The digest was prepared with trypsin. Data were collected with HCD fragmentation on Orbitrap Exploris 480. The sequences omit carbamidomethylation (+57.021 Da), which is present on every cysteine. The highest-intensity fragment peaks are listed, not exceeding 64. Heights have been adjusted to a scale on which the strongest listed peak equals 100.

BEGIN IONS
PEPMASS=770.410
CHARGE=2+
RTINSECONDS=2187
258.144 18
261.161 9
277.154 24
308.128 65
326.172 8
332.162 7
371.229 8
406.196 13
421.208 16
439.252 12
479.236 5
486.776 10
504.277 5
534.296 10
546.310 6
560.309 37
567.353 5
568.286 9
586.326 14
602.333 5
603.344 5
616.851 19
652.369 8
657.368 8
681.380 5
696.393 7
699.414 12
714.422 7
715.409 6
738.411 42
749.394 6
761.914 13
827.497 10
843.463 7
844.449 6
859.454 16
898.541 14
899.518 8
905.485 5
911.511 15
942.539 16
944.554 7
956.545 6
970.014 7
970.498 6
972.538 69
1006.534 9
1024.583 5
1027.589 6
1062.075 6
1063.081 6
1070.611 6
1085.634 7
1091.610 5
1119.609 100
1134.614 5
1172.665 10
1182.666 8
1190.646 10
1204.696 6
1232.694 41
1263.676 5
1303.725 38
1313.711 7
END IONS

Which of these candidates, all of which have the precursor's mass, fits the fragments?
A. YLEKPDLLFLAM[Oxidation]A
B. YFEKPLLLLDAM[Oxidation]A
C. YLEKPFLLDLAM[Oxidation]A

(A)
b and y ion matches: 18 for A, 7 for B and 14 for C.

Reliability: firm, 99%
Assigned peaks: {"int EK": 258.144, "int LF": 261.161, "b(2)": 277.154, "y(3)": 308.128, "int PDL": 326.172, "int LAM[Oxidation]": 332.162, "int LEK": 371.229, "b(3)": 406.196, "y(4)": 421.208, "b(8) 2+": 486.776, "b(4)": 534.296, "b(9) 2+": 560.309, "y(5)": 568.286, "int PDLLF": 586.326, "b(10) 2+": 616.851, "b(11) 2+": 652.369, "p-CH4SO 2+": 738.411, "b(7)": 859.454, "b(8)": 972.538, "y(9)": 1006.534, "a(9)": 1091.610, "b(9)": 1119.609, "y(10)": 1134.614, "a(10)": 1204.696, "b(10)": 1232.694, "y(11)": 1263.676, "b(11)": 1303.725}